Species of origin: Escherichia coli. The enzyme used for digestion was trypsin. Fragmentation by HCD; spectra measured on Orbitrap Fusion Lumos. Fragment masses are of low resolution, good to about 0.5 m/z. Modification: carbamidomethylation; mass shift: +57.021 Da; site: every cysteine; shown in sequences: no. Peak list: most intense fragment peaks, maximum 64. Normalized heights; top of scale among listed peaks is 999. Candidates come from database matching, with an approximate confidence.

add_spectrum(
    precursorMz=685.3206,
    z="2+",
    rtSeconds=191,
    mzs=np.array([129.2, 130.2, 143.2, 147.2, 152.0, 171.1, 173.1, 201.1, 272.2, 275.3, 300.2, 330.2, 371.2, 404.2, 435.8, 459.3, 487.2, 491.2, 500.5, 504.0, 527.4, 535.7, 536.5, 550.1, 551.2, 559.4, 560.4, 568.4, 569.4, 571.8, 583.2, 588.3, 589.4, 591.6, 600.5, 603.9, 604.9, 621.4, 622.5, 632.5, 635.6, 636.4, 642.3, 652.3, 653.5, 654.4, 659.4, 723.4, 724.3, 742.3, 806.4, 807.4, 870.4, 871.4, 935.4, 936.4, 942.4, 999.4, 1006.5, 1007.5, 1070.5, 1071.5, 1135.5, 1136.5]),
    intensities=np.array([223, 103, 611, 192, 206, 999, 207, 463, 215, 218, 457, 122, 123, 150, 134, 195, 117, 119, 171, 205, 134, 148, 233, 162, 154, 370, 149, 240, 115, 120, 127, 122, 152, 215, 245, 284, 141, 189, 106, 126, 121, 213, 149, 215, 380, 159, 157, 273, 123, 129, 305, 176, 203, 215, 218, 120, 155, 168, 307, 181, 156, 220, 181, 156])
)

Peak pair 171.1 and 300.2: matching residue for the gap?
They sit 129.1 apart, and that matches glutamate (E) (residue mass 129.0).

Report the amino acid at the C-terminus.
It is lysine (K).

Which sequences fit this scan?
VAEAEM[Oxidation]ATM[Oxidation]EKK - almost certain

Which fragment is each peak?
y1 (147.2), y2 (275.3), y3 (404.2), y5 (652.3), y6 (723.4), y7 (870.4), y7^2 (435.8), y8 (999.4), y9 (1070.5), y9^2 (535.7), b2 (171.1), b3 (300.2), b4 (371.2), a2 (143.2), a3 (272.2), y6 isotope (724.3)